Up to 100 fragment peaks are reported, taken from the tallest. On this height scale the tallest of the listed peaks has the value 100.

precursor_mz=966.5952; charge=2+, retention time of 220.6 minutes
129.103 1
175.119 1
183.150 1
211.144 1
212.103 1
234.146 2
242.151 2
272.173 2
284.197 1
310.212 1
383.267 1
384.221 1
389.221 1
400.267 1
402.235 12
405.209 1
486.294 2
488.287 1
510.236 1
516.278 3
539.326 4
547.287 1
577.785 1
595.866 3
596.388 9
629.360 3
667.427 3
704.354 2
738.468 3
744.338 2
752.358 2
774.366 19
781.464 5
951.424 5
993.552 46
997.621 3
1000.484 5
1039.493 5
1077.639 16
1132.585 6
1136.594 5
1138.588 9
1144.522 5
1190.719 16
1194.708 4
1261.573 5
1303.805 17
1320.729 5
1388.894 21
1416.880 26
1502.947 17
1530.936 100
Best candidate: VALVAAGRPIEILLNPASK
Posterior probability: 90%
Alternatives: none
Modified residues: none | Chemical formula: C88H154N24O24 | Precursor mass error: +9.9 ppm | Bond coverage: 9 of 18 | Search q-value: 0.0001 | From protein: DnaK family protein (BN1205_067845, V4ZFG5) | Measured neutral mass: 1931.176 Da
Ion assignments:
234.146,y(2)
402.235,y(4)
516.278,y(5)
629.360,y(6)
1194.708,y(11)
284.197,b(3)
383.267,b(4)
738.468,b(8)
1077.639,b(11)
539.326,b(11)++
1190.719,b(12)
595.866,b(12)++
1303.805,b(13)
1416.880,b(14)
1530.936,b(15)
129.103,y(1)-H2O
384.221,y(4)-H2O
1388.894,a(14)
1502.947,a(15)
183.150,int. PI-CO
211.144,int. PI
212.103,int. NP
242.151,int. VAA

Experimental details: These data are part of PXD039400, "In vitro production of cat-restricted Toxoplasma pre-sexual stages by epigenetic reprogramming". Species in the dataset: Homo sapiens and Toxoplasma gondii RH. Experimental condition: strain: RH AP2XII-1 mAID / AP2XI-2 mAID; material: infected human foreskin fibroblast cells; genotype: AP2XII-1 and AP2XI-2 conditional double knockdown (auxin-inducible degron); treatment: indole-3-acetic acid (AP2 depletion); time: 48 h; medium: DMEM with 10% fetal bovine serum. The peptides result from digestion with trypsin. Instrument = Q Exactive HF.